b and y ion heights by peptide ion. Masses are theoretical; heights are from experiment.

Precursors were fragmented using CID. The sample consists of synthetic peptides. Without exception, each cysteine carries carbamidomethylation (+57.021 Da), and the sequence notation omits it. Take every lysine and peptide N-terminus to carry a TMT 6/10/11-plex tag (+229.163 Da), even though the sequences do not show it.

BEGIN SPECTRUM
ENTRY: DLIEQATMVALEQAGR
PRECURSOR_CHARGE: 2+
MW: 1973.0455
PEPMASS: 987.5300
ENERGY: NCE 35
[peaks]
303.178 <2%> <y_3>,
345.197 <70%> <b_1>,
431.236 <28%> <y_4>,
458.281 <68%> <b_2>,
487.758 <2%> <y_9++>,
560.279 <17%> <y_5>,
571.365 <81%> <b_3>,
673.363 <26%> <y_6>,
700.408 <94%> <b_4>,
702.351 <2%> <y_13++>,
744.400 <64%> <y_7>,
828.466 <72%> <b_5>,
843.468 <45%> <y_8>,
899.504 <64%> <b_6>,
974.509 <30%> <y_9>,
1000.551 <26%> <b_7>,
1075.556 <72%> <y_10>,
1131.592 <30%> <b_8>,
1146.594 <64%> <y_11>,
1230.660 <53%> <b_9>,
1274.652 <72%> <y_12>,
1301.697 <34%> <b_10>,
1403.695 <100%> <y_13>,
1414.781 <13%> <b_11>,
1516.779 <38%> <y_14>,
1543.824 <13%> <b_12>,
1629.863 <30%> <y_15>,
1671.882 <6%> <b_13>,
1799.941 <4%> <b_15>
END SPECTRUM

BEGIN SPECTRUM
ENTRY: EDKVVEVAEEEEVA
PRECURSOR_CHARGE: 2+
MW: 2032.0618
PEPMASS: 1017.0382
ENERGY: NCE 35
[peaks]
359.213 <1%> <b_1>,
474.240 <10%> <b_2>,
629.376 <18%> <b_7++>,
664.895 <9%> <b_8++>,
729.416 <15%> <b_9++>,
780.422 <2%> <y_12++>,
793.938 <16%> <b_10++>,
831.498 <3%> <b_3>,
858.459 <62%> <b_11++>,
922.980 <72%> <b_12++>,
930.566 <6%> <b_4>,
972.514 <100%> <b_13++>,
1029.635 <5%> <b_5>,
1158.677 <7%> <b_6>,
1257.745 <8%> <b_7>,
1328.783 <5%> <b_8>,
1457.825 <3%> <b_9>,
1559.837 <3%> <y_12>,
1586.868 <2%> <b_10>
END SPECTRUM

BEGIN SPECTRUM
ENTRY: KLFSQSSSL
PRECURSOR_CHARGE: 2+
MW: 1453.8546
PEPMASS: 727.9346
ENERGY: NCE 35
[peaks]
219.134 <1%> <y_2>,
393.198 <1%> <y_4>,
467.810 <13%> <b_4++>,
521.257 <1%> <y_5>,
531.839 <59%> <b_5++>,
575.355 <64%> <b_6++>,
587.428 <22%> <b_1>,
608.289 <2%> <y_6>,
618.871 <100%> <b_7++>,
662.387 <64%> <b_8++>,
700.512 <15%> <b_2>,
755.357 <1%> <y_7>,
847.581 <18%> <b_3>,
868.441 <2%> <y_8>,
934.613 <9%> <b_4>,
1062.671 <12%> <b_5>,
1149.703 <4%> <b_6>,
1236.735 <2%> <b_7>
END SPECTRUM